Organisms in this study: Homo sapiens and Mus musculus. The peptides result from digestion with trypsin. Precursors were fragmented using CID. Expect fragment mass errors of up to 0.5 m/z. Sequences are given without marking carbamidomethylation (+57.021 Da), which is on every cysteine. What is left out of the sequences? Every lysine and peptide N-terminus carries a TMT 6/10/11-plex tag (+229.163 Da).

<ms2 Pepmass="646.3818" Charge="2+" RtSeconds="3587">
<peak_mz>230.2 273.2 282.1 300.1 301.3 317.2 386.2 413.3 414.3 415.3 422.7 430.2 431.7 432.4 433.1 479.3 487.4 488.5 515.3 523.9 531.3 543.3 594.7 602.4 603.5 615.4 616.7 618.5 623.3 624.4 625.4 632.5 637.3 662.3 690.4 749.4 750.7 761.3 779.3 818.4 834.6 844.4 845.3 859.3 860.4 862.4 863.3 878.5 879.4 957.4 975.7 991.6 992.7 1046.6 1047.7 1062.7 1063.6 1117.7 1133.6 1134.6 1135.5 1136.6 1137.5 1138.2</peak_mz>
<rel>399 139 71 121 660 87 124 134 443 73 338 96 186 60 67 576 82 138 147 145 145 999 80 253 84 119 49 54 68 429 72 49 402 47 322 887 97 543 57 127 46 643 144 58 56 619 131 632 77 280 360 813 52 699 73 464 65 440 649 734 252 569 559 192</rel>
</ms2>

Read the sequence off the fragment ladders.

Converting the precursor at m/z 646.3818 (2+) to neutral mass gives 1290.749 Da.

y series, C-terminal end first, starting from the mass of water plus a proton (19.018):
y? 317.2: +298.2 = residues left unassigned
y? 430.2: +113.0 = L/I
y? 531.3: +101.1 = T
y? 602.4: +71.1 = A
y? 749.4: +147.0 = F
y? 878.5: +129.1 = E
y? 991.6: +113.1 = L/I
From the final y ion to the whole peptide (MH+): 300.2 = A with the terminal +229.16

b series from the N-terminal end, starting value H+ (1.007):
b1 301.3: +300.3 = A with the terminal +229.16
b2 414.3: +113.0 = L/I
b3 543.3: +129.0 = E
b4 690.4: +147.1 = F
b6 862.4: +172.0 = possibly A + T, or D + G
b7 975.7: +113.3 = L/I
b8 1046.6: +70.9 = A
b9 1117.7: +71.1 = A
From the final b ion to the whole peptide (MH+ minus water): 156.0 = R

The spectrum matches ALEFATLAAR, whose calculated mass is 1290.750 Da. Telling L from I takes more than these masses.

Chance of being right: 0.99
Assigned peaks: 317.2: y3+ +AAR; 430.2: y4+ +L; 531.3: y5+ +T; 602.4: y6+ +A; 749.4: y7+ +F; 878.5: y8+ +E; 991.6: y9+ +L; 301.3: b1+ +A; 414.3: b2+ +L; 543.3: b3+ +E; 690.4: b4+ +F; 862.4: b6+ +AT; 975.7: b7+ +L; 1046.6: b8+ +A; 1117.7: b9+ +A; 300.1: y3-NH3+; 413.3: y4-NH3+; 487.4: y9-H2O++; 273.2: a1+; 386.2: a2+; 515.3: a3+; 662.3: a4+; 834.6: a6+; 637.3: precursor-H2O++; 415.3: b2+ M+1; 603.5: y6+ M+1; 863.3: b6+ M+1; 879.4: y8+ M+1; 992.7: y9+ M+1; 1047.7: b8+ M+1